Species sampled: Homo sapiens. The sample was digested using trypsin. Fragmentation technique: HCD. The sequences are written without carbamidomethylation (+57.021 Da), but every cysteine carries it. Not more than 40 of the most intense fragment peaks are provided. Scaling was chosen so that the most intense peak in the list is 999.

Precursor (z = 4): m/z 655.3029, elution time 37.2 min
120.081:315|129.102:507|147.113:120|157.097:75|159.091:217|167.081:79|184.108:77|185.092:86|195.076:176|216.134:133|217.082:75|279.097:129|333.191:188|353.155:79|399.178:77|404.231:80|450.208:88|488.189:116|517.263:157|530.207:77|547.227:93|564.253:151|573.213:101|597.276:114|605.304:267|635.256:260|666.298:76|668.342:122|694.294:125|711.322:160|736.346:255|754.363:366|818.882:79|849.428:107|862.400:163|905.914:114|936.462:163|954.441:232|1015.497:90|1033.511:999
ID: NPTNHFPSSEGDSSKPSLMSNAWK [0.99]
Elemental formula: C112H168N32O39S; Monoisotopic mass: 2617.1867 Da; Error: -1.6 ppm; Intensity explained: 90%; Protein match: Bone morphogenetic protein 15 (BMP15, O95972); Location: 159-182; Organism: Homo sapiens; Neutral mass: 2617.182 Da
Annotation:
120.081  F immonium
129.102  y1-H2O+
147.113  y1+
157.097  int. PS-CO
159.091  W immonium
167.081  int. PS-H2O
184.108  a2+
185.092  int. PS
195.076  b2-NH3+
216.134  int. SK
217.082  int. SE
333.191  y2+
353.155  int. TNH
399.178  int. NHF
404.231  y3+
450.208  int. PTNH
517.263  y9++
547.227  b5-NH3+
564.253  b5+
573.213  int. PSSEGD
597.276  int. PTNHF
605.304  y5+
668.342  y12++
694.294  b6-NH3+
711.322  b6+
736.346  y6+
754.363  y14++
818.882  y15++
849.428  y7+
862.400  y16++
905.914  y17++
936.462  y8+
954.441  y18++
1015.497  y9-H2O+
1033.511  y9+